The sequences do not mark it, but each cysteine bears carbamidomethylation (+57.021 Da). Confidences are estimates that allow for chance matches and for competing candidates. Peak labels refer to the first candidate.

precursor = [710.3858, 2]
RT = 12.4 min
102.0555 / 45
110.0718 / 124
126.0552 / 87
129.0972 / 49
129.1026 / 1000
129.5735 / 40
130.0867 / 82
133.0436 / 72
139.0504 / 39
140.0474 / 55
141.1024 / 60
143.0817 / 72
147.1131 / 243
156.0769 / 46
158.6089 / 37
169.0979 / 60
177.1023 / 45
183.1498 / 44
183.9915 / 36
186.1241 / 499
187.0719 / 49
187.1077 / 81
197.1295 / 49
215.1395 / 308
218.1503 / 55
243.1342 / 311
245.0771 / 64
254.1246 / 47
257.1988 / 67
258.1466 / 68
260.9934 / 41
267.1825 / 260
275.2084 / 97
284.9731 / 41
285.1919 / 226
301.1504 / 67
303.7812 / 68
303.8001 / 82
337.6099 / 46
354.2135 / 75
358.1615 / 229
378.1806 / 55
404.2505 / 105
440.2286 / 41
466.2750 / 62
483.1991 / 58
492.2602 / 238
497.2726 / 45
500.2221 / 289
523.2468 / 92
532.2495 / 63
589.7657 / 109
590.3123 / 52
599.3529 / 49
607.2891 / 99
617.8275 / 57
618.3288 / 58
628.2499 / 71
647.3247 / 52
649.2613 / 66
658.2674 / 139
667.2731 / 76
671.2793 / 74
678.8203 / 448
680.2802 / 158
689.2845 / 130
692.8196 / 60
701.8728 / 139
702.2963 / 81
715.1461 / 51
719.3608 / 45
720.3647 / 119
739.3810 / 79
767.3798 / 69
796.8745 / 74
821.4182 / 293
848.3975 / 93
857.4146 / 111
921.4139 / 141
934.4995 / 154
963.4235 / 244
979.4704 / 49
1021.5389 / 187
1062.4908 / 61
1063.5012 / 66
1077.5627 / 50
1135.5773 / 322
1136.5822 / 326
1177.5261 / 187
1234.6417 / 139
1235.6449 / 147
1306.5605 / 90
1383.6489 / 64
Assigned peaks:
y1+ +K: 147.11
y2+ +K: 275.21
y4+ +GC: 492.26
y5+ +D: 607.29
y6+ +L: 720.36
y7+ +T: 821.42
y8+ +I: 934.50
y9+ +S: 1021.54
y10+ +N: 1135.58
y11+ +V: 1234.64
y11++: 617.83
b2+ +GK: 186.12
b3+ +V: 285.19
b6+ +NSI: 599.35
y1-H2O+: 129.10
y1-NH3+: 130.09
b2-NH3+: 169.10
b3-H2O+: 267.18
a3+: 257.20
parent-NH3++: 701.87
internal VNS: 301.15
imm(C(cam)): 133.04
y11++ iso1: 618.33
y10+ iso1: 1136.58
y11+ iso1: 1235.64
What it could be:
#1 GKVNSITLDGCKK (confidence 0.99)
Modifications: only the fixed ones
Formula: C59H106N18O20S
Calculated monoisotopic mass: 1418.7551 Da
Precursor mass error: +1.3 ppm
Protein: Adenylyl cyclase-associated protein (LOC116292297, A0A6P8HGA7)
Position in protein: 352-364

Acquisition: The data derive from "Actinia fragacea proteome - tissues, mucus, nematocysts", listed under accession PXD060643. The biological source of the sample is Actinia fragacea. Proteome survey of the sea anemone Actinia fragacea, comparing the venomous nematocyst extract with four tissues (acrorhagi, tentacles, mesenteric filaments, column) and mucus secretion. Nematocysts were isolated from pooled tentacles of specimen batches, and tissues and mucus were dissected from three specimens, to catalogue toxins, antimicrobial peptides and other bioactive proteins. The sample: extract: SDT buffer protein extract, trypsin digest. The digest was prepared with trypsin. Spectra from Q Exactive HF, fragmentation method HCD.